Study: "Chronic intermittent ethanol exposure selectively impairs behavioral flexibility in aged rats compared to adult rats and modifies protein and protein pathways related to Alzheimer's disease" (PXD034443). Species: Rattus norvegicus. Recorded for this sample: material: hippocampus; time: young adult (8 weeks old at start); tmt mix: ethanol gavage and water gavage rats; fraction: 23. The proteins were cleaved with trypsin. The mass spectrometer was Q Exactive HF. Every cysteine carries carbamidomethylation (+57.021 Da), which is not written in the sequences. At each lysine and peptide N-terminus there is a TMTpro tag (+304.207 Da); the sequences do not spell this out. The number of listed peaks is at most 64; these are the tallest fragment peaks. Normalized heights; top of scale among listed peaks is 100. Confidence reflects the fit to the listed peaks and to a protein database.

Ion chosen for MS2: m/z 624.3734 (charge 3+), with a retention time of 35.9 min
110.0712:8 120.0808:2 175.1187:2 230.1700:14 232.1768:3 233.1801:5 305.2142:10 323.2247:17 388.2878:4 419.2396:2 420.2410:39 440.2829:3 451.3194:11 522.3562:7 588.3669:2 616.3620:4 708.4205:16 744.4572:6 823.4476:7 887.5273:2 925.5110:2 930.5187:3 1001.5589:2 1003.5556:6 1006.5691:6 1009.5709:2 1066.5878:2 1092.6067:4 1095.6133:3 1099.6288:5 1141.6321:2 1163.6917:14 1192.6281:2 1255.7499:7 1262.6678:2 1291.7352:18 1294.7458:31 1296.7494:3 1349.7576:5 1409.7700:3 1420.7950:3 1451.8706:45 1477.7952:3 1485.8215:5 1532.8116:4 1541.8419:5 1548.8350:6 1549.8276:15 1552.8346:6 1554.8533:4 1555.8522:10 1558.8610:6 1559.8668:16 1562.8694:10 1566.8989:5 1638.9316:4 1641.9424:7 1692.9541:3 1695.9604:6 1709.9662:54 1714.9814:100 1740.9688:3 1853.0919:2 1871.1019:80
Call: DPVKDGEAK
Probability correct: 0.99
Not ruled out: none
Mods: only the fixed ones
Chemical formula: C64[13C]21H142N14[15N]6O25
Organism: Rattus norvegicus
Order taken from the database: P2-V3, G6-E7
Explained peaks:
110.0712 8 n/a
120.0808 2 n/a
175.1187 2 n/a
230.1700 14 n/a
232.1768 3 n/a
233.1801 5 n/a
305.2142 10 tag ion
323.2247 17 n/a
388.2878 4 n/a
419.2396 2 n/a
420.2410 39 b1
440.2829 3 n/a
451.3194 11 y1
522.3562 7 y2
588.3669 2 a3
616.3620 4 b3
708.4205 16 y4
744.4572 6 int(PVKD)
823.4476 7 y5
887.5273 2 n/a
925.5110 2 n/a
930.5187 3 int(PVKDGE)
1001.5589 2 n/a
1003.5556 6 n/a
1006.5691 6 n/a
1009.5709 2 n/a
1066.5878 2 n/a
1092.6067 4 n/a
1095.6133 3 n/a
1099.6288 5 n/a
1141.6321 2 n/a
1163.6917 14 b5
1192.6281 2 n/a
1255.7499 7 y6
1262.6678 2 n/a
1291.7352 18 n/a
1294.7458 31 n/a
1296.7494 3 n/a
1349.7576 5 b7
1409.7700 3 n/a
1420.7950 3 b8
1451.8706 45 y8
1477.7952 3 n/a
1485.8215 5 n/a
1532.8116 4 n/a
1541.8419 5 n/a
1548.8350 6 n/a
1549.8276 15 n/a
1552.8346 6 n/a
1554.8533 4 n/a
1555.8522 10 n/a
1558.8610 6 n/a
1559.8668 16 n/a
1562.8694 10 n/a
1566.8989 5 n/a
1638.9316 4 n/a
1641.9424 7 n/a
1692.9541 3 n/a
1695.9604 6 n/a
1709.9662 54 n/a
1714.9814 100 n/a
1740.9688 3 n/a
1853.0919 2 n/a
1871.1019 80 precursor